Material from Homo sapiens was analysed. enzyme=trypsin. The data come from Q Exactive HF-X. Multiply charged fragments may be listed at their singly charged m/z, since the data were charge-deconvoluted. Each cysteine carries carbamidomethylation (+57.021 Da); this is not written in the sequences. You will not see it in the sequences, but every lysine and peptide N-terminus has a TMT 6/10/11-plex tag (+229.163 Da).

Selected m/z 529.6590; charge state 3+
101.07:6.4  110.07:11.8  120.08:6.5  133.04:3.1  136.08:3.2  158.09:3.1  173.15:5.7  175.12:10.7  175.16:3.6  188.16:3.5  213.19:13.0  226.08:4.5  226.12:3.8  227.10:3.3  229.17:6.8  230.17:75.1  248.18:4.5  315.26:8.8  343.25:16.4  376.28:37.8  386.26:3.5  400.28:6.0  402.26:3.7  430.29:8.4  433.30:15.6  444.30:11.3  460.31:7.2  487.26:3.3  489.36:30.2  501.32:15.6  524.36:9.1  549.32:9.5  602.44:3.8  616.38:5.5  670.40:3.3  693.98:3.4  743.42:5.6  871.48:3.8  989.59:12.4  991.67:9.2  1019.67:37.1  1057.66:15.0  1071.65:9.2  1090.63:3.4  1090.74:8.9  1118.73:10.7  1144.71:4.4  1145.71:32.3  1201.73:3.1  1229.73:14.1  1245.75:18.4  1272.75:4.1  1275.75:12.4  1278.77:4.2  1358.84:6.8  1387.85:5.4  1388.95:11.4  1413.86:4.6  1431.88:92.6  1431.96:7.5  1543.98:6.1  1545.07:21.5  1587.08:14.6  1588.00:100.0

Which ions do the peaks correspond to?
376.28 → y1
489.36 → y2
602.44 → y3
343.25 → b1
430.29 → b2
501.32 → b3
743.42 → b5
871.48 → b6
315.26 → a1
101.07 → immonium Q
230.17 → intact tag

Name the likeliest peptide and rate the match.
LSANQQNILK
Reliability: near certain

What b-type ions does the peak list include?
b1, b2, b3, b5 and b6.

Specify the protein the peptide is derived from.
Transmembrane protein 33 (TMEM33, P57088), residues 149 to 158.

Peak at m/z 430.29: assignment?
The peak at m/z 430.29 is assigned to b2, which represents the first 2 residues (LS), charge 1+.